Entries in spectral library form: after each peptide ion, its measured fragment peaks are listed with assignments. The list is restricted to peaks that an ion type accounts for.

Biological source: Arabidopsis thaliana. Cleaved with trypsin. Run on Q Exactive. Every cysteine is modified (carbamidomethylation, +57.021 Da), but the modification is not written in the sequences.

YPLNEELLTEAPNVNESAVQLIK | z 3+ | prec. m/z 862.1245
501.3380 (87) <y4>
554.2616 (56) <int(PNVNE)>
600.4133 (82) <y5>
647.8528 (131) <y12-NH3++>
656.3695 (451) <y12++>
671.4489 (120) <y6>
691.8840 (46) <y13++>
696.3610 (148) <int(PLNEEL)>
746.3357 (137) <b6>
758.4799 (246) <y7>
842.4036 (57) <b7-NH3>
859.4199 (403) <b7>
887.5262 (224) <y8>
954.4953 (48) <b8-H2O>
972.5062 (279) <b8>
1001.5655 (679) <y9>
1055.5457 (330) <b9-H2O>
1100.6294 (225) <y10>
1184.5864 (126) <b10-H2O>
1202.5975 (261) <b10>
1214.6815 (210) <y11>
1255.6213 (118) <b11-H2O>
1273.6382 (332) <b11>
1294.7118 (202) <y12-NH3>
1311.7332 (999) <y12>
Match probability: 98%

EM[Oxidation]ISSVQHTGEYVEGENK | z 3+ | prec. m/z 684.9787
447.2221 (198) <y4>
576.2647 (173) <y5>
631.7862 (195) <y11++>
745.3549 (124) <y13++>
788.8690 (369) <y14++>
832.3796 (999) <b15++>
880.4293 (145) <y16-NH3++>
888.9312 (517) <y16++>
1024.4675 (295) <y9>
1125.5165 (392) <y10>
1262.5785 (426) <y11>
Match probability: 99%

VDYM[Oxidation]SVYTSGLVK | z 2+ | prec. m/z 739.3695
378.1643 (220) <b3>
416.2867 (142) <y4>
426.1359 (120) <int(DYM[Oxidation])>
604.3630 (148) <y6>
767.4328 (811) <y7>
866.5049 (187) <y8>
953.5329 (999) <y9>
1036.5704 (181) <y10-CH4SO>
Match probability: 99%